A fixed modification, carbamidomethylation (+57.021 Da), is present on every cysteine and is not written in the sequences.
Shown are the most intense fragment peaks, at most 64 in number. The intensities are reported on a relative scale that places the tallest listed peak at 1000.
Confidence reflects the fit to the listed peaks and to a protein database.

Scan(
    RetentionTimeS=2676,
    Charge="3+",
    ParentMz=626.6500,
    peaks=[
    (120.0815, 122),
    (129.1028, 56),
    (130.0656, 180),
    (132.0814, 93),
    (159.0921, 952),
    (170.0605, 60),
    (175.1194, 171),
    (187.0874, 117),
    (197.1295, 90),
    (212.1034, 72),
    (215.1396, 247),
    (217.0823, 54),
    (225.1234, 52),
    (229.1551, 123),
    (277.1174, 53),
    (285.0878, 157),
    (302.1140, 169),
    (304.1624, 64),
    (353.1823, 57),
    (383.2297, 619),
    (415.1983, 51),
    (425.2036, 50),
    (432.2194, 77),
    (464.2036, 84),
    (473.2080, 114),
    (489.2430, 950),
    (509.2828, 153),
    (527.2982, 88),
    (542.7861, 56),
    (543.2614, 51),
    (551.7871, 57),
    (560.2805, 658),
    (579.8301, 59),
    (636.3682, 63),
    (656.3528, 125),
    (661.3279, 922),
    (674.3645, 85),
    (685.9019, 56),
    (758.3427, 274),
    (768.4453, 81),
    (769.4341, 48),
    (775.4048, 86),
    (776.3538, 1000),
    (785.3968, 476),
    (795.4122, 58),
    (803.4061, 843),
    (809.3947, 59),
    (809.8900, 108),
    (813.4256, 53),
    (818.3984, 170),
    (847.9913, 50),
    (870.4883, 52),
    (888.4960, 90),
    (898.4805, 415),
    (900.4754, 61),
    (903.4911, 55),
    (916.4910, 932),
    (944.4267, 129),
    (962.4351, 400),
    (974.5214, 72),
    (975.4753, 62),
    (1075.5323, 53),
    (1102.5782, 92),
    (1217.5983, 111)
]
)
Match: GRFVTLQ[Deamidated]IWDTAGQER (prob. 0.50); else GRFVTLQIWDTAGQER with an M+1 precursor (prob. 0.40)
Protein match: Ras-related protein Rab-9B (RAB9B, Q9NP90); Location: 53-68; Organism: Homo sapiens
Assignments (top candidate):
mz,ion
175.1194,y1
304.1624,y2
432.2194,y3
489.2430,y4
560.2805,y5
661.3279,y6
776.3538,y7
962.4351,y8
415.1983,y3-NH3
758.3427,y7-H2O
944.4267,y8-H2O
473.2080,y8-NH3++
197.1295,internal TL-H2O
215.1396,internal TL
217.0823,internal DT
302.1140,internal WD
120.0815,immonium F
159.0921,immonium W

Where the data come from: The sample was taken from Homo sapiens. Peptide fragmentation: HCD.